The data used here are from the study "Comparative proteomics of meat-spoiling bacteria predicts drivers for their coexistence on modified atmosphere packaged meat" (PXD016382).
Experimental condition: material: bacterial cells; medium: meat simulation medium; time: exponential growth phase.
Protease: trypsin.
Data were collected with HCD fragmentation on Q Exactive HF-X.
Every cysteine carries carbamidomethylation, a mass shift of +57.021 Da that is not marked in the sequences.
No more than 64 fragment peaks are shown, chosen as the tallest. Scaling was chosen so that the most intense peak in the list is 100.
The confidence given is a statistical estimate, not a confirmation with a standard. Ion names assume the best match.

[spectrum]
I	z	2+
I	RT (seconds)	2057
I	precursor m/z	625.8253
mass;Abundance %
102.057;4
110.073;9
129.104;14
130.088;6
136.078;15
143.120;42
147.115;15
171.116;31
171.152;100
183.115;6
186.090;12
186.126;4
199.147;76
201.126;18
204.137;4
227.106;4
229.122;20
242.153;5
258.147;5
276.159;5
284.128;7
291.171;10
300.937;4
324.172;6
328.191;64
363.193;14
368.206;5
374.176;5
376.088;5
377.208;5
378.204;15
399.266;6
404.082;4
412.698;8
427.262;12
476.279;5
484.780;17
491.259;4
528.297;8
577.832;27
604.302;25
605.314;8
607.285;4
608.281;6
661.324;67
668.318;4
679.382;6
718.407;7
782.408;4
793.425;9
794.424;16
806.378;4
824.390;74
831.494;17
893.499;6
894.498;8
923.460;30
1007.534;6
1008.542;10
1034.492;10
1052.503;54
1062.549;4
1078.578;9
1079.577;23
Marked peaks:
147.115 → y(1)
204.137 → y(2)
291.171 → y(3)
378.204 → y(4)
604.302 → y(6)
661.324 → y(7)
824.390 → y(8)
412.698 → y(8)++
923.460 → y(9)
1052.503 → y(10)
199.147 → b(2)
328.191 → b(3)
427.262 → b(4)
129.104 → y(1)-H2O
130.088 → y(1)-NH3
186.126 → y(2)-H2O
806.378 → y(8)-H2O
1034.492 → y(10)-H2O
171.152 → a(2)
399.266 → a(4)
201.126 → internal-VE-CO
227.106 → internal-PE
229.122 → internal-VE
284.128 → internal-GPE
491.259 → internal-VEVY
102.057 → immonium E
136.078 → immonium Y
ID: VVEVYGPESSGK (very strong)
Modifications: none; Molecular formula: C55H87N13O20; Calculated monoisotopic mass: 1249.6190 Da; Precursor mass error: +13.6 ppm; Bonds covered: 9 of 11; Species: Brochothrix thermosphacta; Observed mass: 1249.636 Da; Residues whose order the peaks leave open: P7-E8